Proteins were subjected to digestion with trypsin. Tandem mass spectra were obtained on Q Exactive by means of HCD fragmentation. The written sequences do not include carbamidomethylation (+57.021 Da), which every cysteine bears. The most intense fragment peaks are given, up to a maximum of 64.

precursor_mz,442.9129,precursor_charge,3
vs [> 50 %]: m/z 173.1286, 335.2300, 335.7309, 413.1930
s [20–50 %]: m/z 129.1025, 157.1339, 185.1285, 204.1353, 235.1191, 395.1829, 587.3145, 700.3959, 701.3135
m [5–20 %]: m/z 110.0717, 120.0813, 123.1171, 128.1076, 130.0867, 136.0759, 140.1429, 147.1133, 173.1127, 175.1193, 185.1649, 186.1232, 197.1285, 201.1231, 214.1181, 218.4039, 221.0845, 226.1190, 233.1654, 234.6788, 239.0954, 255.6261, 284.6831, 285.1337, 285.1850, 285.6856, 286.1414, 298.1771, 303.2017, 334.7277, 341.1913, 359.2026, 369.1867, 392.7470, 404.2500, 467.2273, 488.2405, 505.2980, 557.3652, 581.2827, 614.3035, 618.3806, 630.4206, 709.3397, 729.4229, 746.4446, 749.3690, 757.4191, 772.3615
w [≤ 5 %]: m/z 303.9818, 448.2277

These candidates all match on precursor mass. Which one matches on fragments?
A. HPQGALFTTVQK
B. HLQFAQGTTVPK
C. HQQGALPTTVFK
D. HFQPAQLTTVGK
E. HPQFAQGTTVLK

D: HFQPAQLTTVGK.

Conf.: 99%
Ion assignments:
413.19	b3
395.18	b3-H2O
129.10	y1-H2O
204.14	y2
120.08	F immonium
255.63	b4²⁺
618.38	y6
110.07	H immonium
505.30	y5
285.13	b2
581.28	b5
130.09	y1-NH3
404.25	y4
147.11	y1
186.12	y2-H2O
709.34	b6
746.44	y7
729.42	y7-NH3
303.20	y3